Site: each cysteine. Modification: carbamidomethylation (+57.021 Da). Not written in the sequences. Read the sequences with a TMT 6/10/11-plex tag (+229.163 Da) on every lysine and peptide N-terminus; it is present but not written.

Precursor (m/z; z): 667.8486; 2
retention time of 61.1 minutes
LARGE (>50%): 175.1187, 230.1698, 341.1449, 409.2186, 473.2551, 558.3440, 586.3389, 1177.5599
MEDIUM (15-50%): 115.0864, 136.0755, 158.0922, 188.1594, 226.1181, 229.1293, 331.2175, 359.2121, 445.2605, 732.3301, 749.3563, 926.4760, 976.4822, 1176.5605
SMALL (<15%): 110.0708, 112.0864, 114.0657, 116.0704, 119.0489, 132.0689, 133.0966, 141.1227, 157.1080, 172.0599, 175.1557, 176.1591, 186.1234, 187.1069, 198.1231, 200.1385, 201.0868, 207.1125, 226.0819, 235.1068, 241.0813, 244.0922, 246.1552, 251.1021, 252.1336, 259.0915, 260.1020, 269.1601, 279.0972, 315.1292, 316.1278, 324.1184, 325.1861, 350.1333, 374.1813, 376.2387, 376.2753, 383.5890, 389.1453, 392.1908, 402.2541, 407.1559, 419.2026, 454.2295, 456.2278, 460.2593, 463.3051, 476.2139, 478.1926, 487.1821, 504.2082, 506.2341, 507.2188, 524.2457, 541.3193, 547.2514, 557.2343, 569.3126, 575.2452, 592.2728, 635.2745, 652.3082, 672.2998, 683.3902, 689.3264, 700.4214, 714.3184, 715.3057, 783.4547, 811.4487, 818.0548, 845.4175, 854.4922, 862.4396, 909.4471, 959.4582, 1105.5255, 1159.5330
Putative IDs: {"ENLPQDYAR": "99%"}
Molecular formula: C55[13C]4H92N15[15N]O19 | Calculated monoisotopic mass: 1333.6829 Da | Error: -0.2 ppm | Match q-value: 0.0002 | Protein: Pre-rRNA-processing protein TSR1 homolog (TSR1, Q2NL82) | Protein positions: 518-526 | Species: Homo sapiens | Measured neutral mass: 1333.683 Da | Stretches of unproven order: none
Peak labels: 175.1187 y1, 246.1552 y2, 409.2186 y3, 524.2457 y4, 652.3082 y5, 749.3563 y6, 862.4396 y7, 976.4822 y8, 359.2121 b1, 473.2551 b2, 586.3389 b3, 683.3902 b4, 811.4487 b5, 926.4760 b6, 157.1080 y1-H2O, 158.0922 y1-NH3, 229.1293 y2-NH3, 392.1908 y3-NH3, 506.2341 y4-H2O, 507.2188 y4-NH3, 635.2745 y5-NH3, 732.3301 y6-NH3, 845.4175 y7-NH3, 959.4582 y8-NH3, 456.2278 b2-NH3, 569.3126 b3-NH3, 909.4471 b6-NH3, 331.2175 a1, 445.2605 a2, 558.3440 a3, 783.4547 a5, 198.1231 int. PQ-CO, 207.1125 int. YA-CO, 226.1181 int. PQ, 235.1068 int. YA, 244.0922 int. QD, 251.1021 int. DY-CO, 279.0972 int. DY, 325.1861 int. NLP, 341.1449 int. PQD, 350.1333 int. DYA, 407.1559 int. QDY, 454.2295 int. LPQD, 478.1926 int. QDYA, 504.2082 int. PQDY, 575.2452 int. PQDYA, 112.0864 immonium R-NH3, 136.0755 immonium Y, 230.1698 tag ion

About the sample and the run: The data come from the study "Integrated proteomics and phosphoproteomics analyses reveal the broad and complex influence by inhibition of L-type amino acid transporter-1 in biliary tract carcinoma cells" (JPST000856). Derived from Homo sapiens. Experimental condition: strain: KKU-100; material: biliary tract cancer cells; extract: whole proteome. Digest: trypsin. Mass spectrometer used: Q Exactive.